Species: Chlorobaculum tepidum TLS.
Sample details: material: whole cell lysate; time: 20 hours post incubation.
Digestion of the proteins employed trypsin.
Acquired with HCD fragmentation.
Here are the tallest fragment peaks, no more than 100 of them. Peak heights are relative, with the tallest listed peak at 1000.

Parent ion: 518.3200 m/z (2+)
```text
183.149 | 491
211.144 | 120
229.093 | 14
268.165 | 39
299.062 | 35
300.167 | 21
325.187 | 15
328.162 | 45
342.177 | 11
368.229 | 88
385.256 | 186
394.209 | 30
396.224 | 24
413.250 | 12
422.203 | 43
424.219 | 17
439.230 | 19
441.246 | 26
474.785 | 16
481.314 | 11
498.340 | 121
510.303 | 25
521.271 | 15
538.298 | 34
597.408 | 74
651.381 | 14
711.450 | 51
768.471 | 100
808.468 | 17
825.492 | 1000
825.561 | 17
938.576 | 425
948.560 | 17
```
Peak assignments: y3 (385.256), y4 (498.340), y5 (597.408), y6 (711.450), y7 (768.471), y8 (825.492), y8²⁺ (413.250), y9 (938.576), b2 (211.144), b3 (268.165), b4 (325.187), b5 (439.230), b6 (538.298), b7 (651.381), y3-NH3 (368.229), y4-NH3 (481.314), y8-NH3 (808.468), b5-NH3 (422.203), b6-NH3 (521.271), a2 (183.149), a6 (510.303), int. GGN (229.093), int. GGNV (328.162), int. LGGN (342.177)
Rank 1: PLGGNVIPLR [0.99]
Modified residues: none
Molecular formula: C47H82N14O12
Error: +1.7 ppm
Explained intensity: 94%
Backbone bonds with an ion: 7 of 9
Protein: Adenylylsulfate reductase, beta subunit (aspB, Q8KE28)
Protein positions: 72-81
Organism: Chlorobaculum tepidum
Precursor neutral mass: 1034.625 Da
Stretches of unproven order: P8-R10